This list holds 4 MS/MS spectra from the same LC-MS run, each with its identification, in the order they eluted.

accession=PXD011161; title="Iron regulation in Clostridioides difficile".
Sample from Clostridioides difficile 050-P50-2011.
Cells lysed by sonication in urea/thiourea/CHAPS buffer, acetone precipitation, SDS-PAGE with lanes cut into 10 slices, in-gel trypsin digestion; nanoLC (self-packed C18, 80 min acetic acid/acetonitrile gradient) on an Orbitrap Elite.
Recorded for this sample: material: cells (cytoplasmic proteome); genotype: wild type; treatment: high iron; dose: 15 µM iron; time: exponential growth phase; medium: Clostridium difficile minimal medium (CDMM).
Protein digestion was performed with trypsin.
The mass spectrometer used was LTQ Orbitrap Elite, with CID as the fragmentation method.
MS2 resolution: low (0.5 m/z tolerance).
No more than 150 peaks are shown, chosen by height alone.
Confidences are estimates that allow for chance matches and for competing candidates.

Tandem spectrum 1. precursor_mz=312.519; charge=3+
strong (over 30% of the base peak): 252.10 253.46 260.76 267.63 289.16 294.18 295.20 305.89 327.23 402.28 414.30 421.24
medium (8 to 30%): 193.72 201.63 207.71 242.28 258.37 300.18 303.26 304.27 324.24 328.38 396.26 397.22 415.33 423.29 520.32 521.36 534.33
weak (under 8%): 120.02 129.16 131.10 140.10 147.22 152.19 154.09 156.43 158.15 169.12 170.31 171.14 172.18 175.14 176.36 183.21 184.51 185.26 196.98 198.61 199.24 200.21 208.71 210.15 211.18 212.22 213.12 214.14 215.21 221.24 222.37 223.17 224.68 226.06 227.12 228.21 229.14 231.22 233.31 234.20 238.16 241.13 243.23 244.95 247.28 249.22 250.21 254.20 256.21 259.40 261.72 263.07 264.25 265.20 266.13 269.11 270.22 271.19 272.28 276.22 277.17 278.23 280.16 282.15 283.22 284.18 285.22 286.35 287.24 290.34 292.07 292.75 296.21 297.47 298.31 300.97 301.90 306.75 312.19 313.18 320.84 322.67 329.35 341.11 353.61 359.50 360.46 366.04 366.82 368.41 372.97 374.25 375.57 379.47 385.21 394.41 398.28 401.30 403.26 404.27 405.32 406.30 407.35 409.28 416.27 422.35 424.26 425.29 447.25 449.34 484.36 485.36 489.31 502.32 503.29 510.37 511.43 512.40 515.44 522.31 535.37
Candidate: SHPVLLNR (confidence 95%)
Annotation:
m/z 175.14: y1
m/z 289.16: y2
m/z 402.28: y3
m/z 201.63: y3(2+)
m/z 258.37: y4(2+)
m/z 421.24: b4
m/z 534.33: b5
m/z 267.63: b5(2+)
m/z 324.24: b6(2+)
m/z 294.18: a3
m/z 422.35: b4 M+1
m/z 535.37: b5 M+1

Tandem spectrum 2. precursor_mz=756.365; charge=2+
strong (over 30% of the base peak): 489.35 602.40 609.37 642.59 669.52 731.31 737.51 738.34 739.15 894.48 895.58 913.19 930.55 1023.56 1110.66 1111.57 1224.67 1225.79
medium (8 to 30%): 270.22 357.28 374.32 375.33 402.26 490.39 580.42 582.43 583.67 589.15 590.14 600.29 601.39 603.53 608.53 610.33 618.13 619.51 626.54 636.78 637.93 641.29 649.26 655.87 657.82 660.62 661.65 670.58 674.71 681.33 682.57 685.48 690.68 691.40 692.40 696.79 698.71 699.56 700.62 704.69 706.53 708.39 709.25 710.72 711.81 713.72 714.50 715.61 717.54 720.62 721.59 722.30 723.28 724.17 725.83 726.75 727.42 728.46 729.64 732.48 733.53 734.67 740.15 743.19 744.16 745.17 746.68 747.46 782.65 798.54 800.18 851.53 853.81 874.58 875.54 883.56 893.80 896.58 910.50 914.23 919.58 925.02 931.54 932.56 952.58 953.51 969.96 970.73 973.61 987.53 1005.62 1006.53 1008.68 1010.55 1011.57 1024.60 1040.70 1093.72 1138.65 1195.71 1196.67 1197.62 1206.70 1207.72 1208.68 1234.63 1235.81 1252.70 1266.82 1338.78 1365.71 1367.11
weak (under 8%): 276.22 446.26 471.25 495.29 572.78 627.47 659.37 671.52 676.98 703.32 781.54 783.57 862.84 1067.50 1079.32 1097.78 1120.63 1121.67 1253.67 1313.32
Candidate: SSINSEYELDNLK (confidence 99%)
Annotation:
m/z 374.32: y3
m/z 602.40: y5
m/z 731.31: y6
m/z 894.48: y7
m/z 1023.56: y8
m/z 1110.66: y9
m/z 1224.67: y10
m/z 669.52: y11(2+)
m/z 402.26: b4
m/z 781.54: b7
m/z 910.50: b8
m/z 1138.65: b10
m/z 1252.70: b11
m/z 1365.71: b12
m/z 270.22: b3-18
m/z 471.25: b5-18
m/z 1120.63: b10-18
m/z 1121.67: b10-17
m/z 1234.63: b11-18
m/z 357.28: y3-17 or y6-18(2+)
m/z 489.35: y4 or b5
m/z 1006.53: b9-17 or y8-17
m/z 603.53: y5 M+1
m/z 732.48: y6 M+1
m/z 895.58: y7 M+1
m/z 1024.60: y8 M+1
m/z 1111.57: y9 M+1
m/z 1225.79: y10 M+1
m/z 1235.81: b11-18 M+1
m/z 1253.67: b11 M+1

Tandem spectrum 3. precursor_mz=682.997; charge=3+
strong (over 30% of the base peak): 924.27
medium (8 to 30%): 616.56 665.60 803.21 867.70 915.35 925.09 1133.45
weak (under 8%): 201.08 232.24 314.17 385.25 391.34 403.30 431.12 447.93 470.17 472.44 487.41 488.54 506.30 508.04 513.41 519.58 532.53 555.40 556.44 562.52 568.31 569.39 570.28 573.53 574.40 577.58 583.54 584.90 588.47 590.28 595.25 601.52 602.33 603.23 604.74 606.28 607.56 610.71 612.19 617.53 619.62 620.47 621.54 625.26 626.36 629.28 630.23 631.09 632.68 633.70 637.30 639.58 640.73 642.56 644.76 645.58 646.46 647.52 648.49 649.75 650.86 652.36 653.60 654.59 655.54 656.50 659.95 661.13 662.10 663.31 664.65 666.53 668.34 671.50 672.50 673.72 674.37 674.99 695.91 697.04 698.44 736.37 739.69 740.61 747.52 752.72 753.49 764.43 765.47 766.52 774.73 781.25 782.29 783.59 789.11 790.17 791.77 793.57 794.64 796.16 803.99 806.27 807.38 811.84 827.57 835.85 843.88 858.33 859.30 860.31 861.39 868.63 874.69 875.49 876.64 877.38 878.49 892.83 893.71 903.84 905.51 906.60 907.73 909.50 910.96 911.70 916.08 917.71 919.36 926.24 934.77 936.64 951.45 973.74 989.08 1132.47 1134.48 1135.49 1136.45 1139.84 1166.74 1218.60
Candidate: TVIETLTNHGSLENM[Oxidation]SER (confidence 99%)
Annotation:
m/z 652.36: y5
m/z 781.25: y6
m/z 695.91: y12(2+)
m/z 803.21: y14(2+)
m/z 867.70: y15(2+)
m/z 924.27: y16(2+)
m/z 616.56: y16(3+)
m/z 915.35: y16-18(2+) or y16-17(2+)
m/z 782.29: y6 M+1

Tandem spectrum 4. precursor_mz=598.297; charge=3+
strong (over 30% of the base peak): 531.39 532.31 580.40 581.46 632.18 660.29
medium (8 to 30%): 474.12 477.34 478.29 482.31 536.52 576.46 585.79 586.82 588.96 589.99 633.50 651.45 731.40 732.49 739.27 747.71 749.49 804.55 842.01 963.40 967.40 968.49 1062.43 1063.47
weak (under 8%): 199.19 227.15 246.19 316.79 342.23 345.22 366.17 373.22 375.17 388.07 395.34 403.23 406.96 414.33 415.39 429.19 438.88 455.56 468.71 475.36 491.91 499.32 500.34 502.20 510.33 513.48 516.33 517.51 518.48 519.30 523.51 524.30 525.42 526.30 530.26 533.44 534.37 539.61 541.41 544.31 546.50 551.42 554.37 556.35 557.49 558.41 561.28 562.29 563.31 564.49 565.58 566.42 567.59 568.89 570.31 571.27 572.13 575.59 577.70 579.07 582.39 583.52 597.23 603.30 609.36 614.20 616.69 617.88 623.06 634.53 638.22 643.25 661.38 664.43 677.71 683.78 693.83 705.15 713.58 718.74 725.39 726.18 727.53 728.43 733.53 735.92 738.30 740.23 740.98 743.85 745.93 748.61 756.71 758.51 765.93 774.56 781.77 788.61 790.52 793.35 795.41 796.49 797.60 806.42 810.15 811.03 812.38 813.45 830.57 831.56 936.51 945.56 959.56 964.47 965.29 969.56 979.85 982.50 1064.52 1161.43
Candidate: NGEM[Oxidation]LVSTDVVTGDLAR (confidence 99%)
Annotation:
m/z 246.19: y2
m/z 474.12: y4
m/z 531.39: y5
m/z 731.40: y7
m/z 561.28: b5
m/z 963.40: b9
m/z 482.31: b9(2+)
m/z 1062.43: b10
m/z 581.46: b11(2+)
m/z 651.45: b13-18(2+)
m/z 632.18: y6 or b12(2+)
m/z 660.29: b6 or b13(2+)
m/z 532.31: y5 M+1
m/z 732.49: y7 M+1
m/z 964.47: b9 M+1
m/z 1063.47: b10 M+1